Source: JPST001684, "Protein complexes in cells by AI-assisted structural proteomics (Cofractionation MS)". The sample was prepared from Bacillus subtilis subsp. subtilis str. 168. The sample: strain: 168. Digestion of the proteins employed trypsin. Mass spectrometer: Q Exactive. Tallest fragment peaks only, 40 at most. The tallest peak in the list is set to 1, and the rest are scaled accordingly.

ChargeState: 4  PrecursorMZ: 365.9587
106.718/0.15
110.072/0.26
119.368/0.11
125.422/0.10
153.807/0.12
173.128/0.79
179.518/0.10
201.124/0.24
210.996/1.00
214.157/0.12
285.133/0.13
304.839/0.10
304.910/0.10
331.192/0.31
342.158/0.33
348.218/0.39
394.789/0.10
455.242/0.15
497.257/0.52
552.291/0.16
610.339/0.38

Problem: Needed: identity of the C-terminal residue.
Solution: R (arginine).

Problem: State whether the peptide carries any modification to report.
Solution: None.

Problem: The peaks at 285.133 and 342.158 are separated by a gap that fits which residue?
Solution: The difference is 57.025, which corresponds to glycine (G), residue mass 57.021.

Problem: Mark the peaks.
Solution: y4 (497.257); y5 (610.339); b3 (342.158); immonium H (110.072); b5 (552.291); b4 (455.242); b2 (285.133)

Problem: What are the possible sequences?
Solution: FHGLPVTVIGHQR - secure, 99%

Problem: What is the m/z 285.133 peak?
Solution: The signal at m/z 285.133 corresponds to b2, namely the first 2 residues (FH), charge 1+.

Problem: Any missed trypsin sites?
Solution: No.

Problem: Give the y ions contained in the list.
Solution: y4 and y5.

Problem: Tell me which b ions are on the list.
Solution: b2, b3, b4 and b5.